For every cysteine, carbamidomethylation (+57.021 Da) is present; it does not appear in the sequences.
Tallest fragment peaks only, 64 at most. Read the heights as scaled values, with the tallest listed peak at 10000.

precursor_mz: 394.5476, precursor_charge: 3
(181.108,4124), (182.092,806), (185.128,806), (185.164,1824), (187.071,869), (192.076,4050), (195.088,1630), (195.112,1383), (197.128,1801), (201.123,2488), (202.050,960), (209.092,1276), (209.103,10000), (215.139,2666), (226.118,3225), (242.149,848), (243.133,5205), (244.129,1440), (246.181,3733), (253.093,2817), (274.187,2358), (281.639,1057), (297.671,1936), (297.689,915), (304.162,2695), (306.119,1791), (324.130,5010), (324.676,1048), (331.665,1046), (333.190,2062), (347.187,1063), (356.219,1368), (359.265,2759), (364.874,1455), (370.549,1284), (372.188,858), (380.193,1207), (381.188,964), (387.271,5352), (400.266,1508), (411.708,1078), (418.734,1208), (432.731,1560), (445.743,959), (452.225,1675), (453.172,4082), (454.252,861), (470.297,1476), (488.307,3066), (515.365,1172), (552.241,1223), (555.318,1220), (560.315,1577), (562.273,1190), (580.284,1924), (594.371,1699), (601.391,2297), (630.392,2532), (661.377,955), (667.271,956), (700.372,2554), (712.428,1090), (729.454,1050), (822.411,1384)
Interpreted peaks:
y(3)	387.271
b(3)	324.130
b(4)	453.172
y(5)	630.392
y(2)	274.187
b(3)-H2O	306.119
b(2)	195.088
b(5)	552.241
y(4)	515.365
y(6)-NH3	712.428
y(6)	729.454
b(6)	667.271
Sequence: HGEEVDKLVR (confidence 0.99)
Molecular formula: C50H84N16O17 | Theoretical neutral mass: 1180.6200 Da | Mass error: +0.8 ppm | Explained intensity: 22% | Backbone bonds with an ion: 7 of 9 | Source protein: Uncharacterized protein (CTHT_0040010, G0S8Q9) | Neutral mass: 1180.621 Da | Stretches of unproven order: H1-G2, V9-R10

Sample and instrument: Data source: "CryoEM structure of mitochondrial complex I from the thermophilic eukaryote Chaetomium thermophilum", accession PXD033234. Species: Thermochaetoides thermophila. The sample: material: purified mitochondrial complex I. The enzyme used for digestion was trypsin. Acquisition details: instrument Orbitrap Fusion Lumos, fragmentation HCD.